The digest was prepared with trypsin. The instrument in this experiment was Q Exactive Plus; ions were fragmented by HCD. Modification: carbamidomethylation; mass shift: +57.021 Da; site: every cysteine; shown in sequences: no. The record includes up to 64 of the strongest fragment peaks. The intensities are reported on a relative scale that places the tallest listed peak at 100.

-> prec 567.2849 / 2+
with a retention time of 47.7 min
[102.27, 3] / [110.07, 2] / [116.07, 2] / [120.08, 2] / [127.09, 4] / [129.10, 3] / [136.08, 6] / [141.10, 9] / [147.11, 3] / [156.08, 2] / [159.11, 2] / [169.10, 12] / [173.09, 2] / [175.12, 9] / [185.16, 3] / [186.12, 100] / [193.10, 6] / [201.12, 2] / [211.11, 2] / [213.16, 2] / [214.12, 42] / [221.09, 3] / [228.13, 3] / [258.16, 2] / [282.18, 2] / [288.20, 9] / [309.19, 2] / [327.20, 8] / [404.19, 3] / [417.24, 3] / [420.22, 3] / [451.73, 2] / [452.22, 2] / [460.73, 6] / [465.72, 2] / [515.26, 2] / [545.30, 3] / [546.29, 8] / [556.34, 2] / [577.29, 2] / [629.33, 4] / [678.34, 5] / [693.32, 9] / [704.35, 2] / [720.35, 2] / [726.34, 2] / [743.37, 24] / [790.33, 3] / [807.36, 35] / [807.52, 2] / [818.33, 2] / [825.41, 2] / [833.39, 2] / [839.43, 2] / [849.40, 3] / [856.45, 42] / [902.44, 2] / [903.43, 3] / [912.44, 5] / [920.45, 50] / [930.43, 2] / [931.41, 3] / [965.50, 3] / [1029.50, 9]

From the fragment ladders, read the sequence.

Precursor m/z 567.2849 at 2+ works out to 1132.555 Da neutral mass.

y series, read from the C-terminus, starting from water plus a proton (19.018):
y1 175.12: +156.10 = R
y2 288.20: +113.08 = L/I
y3 417.24: +129.04 = E
y4 546.29: +129.05 = E
y5 693.32: +147.03 = M(+15.99)
y6 807.36: +114.04 = N
y7 920.45: +113.09 = L/I
Whole peptide (MH+) minus the last y ion: 213.11 = a gap that could be G + R, or N + V

b ions in order from the N-terminus, measured from a proton (1.007):
b2 214.12: +213.11 = a gap that could be G + R, or N + V
b3 327.20: +113.08 = L/I

From these steps alone: <gap 213.11>LNM(+15.99)EELR. Any L could be I.

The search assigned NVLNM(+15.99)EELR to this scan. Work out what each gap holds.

NV weighs 213.111, for the gap of 213.11.
Peptide mass: 1132.555 Da (calculated).

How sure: 99%
Ion assignments:
y(1)	175.12
int. VL-CO	185.16
a(2)	186.12
int. VL	213.16
b(2)	214.12
int. LN	228.13
y(2)	288.20
b(3)-H2O	309.19
b(3)	327.20
y(6)++	404.19
y(3)	417.24
y(7)++	460.73
y(4)	546.29
y(5)-CH4SO	629.33
y(5)	693.32
y(6)-CH4SO	743.37
y(6)-NH3	790.33
y(6)	807.36
y(7)-CH4SO	856.45
y(7)-H2O	902.44
y(7)-NH3	903.43
y(7)	920.45